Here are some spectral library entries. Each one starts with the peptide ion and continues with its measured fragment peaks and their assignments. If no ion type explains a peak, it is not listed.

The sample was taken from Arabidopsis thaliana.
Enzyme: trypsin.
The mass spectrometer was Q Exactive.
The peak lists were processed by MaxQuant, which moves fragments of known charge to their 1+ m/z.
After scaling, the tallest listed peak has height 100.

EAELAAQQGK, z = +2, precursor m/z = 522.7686
173.092  7 [a2]
183.076  18 [b2-H2O]
312.119  25 [b3-H2O]
330.128  9 [b3]
332.192  10 [y3]
425.203  15 [b4-H2O]
443.223  6 [y4-NH3]
460.248  7 [y4]
531.289  67 [y5]
602.324  100 [y6]
715.409  34 [y7]
844.453  7 [y8]
Est. probability: 99%

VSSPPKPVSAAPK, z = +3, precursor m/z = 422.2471
129.102  21 [y1-H2O]
130.086  4 [y1-NH3]
147.113  5 [y1]
157.097  3 [SP-CO internal]
159.113  4 [a2]
185.092  3 [SP internal]
187.107  5 [b2]
226.155  13 [y2-H2O]
244.165  17 [y2]
256.129  3 [b3-H2O]
323.207  14 [PPK internal]
447.775  10 [y9²⁺]
473.272  7 [y5]
583.333  3 [y12²⁺]
651.385  2 [y7-H2O]
669.393  41 [y7]
797.488  2 [y8]
894.542  26 [y9]
991.594  100 [y10]
1078.626  18 [y11]
Est. probability: 99%

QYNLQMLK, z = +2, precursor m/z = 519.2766
129.102  48 [y1-H2O]
130.086  37 [y1-NH3]
136.075  42 [imm. Y]
147.113  75 [y1]
260.196  57 [y2]
264.133  37 [a2]
275.102  15 [b2-NH3]
356.193  15 [NLQ internal]
373.190  23 [LQM internal]
388.161  25 [b3-H2O]
389.145  100 [b3-NH3]
391.237  75 [y3]
502.228  40 [b4-NH3]
502.267  33 [y4-NH3]
629.302  74 [b5-H2O]
632.379  49 [y5]
729.398  13 [y6-NH3]
746.420  78 [y6]
760.344  45 [b6-H2O]
909.484  13 [y7]
Est. probability: 99%

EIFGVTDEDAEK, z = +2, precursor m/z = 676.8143
120.081  46 [imm. F]
215.138  90 [a2]
243.134  19 [b2]
372.191  41 [b3-H2O]
429.214  11 [b4-H2O]
591.263  8 [y5]
706.289  9 [y6]
807.336  100 [y7]
906.408  17 [y8]
963.425  80 [y9]
1110.500  66 [y10]
Est. probability: 99%

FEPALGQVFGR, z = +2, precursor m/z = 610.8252
120.081  6 [imm. F]
141.102  8 [PA-CO internal]
169.097  16 [PA internal]
249.123  7 [a2]
379.208  5 [y3]
663.356  52 [y6]
776.436  28 [y7]
847.478  9 [y8]
944.531  100 [y9]
Est. probability: 99%